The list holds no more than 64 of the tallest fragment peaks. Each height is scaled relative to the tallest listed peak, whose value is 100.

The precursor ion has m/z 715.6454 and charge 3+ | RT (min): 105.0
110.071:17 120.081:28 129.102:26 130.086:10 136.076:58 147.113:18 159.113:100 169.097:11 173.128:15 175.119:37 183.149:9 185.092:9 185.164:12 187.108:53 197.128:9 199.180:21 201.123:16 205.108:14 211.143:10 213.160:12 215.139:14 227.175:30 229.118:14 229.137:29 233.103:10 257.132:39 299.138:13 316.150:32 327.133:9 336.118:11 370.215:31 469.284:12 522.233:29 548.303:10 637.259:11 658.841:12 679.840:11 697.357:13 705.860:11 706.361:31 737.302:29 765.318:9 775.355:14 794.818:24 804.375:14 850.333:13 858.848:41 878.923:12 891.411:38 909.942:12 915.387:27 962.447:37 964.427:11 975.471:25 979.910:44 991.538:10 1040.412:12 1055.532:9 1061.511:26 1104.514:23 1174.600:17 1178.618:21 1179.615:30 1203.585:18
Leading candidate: SVEIQDINPSGSMQDSMER with a sodium ion in place of a proton (+21.982 Da); the site is not settled [90%]
Precursor neutral mass: 2143.914 Da
Fragment annotation: a2+ 159.113 | b2-H2O+ 169.097 | y1+ 175.119 | b2+ 187.108 | b3+ 316.150 | y4+ 522.233 | y5+ 637.259 | y6+ 765.318 | y14++ 794.818 | y15-NH3++ 850.333 | y15++ 858.848 | y16++ 915.387 | y17++ 979.910 | y9+ 1040.412

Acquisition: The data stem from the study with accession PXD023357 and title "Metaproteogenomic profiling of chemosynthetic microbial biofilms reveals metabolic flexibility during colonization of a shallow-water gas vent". Digestion protease: trypsin.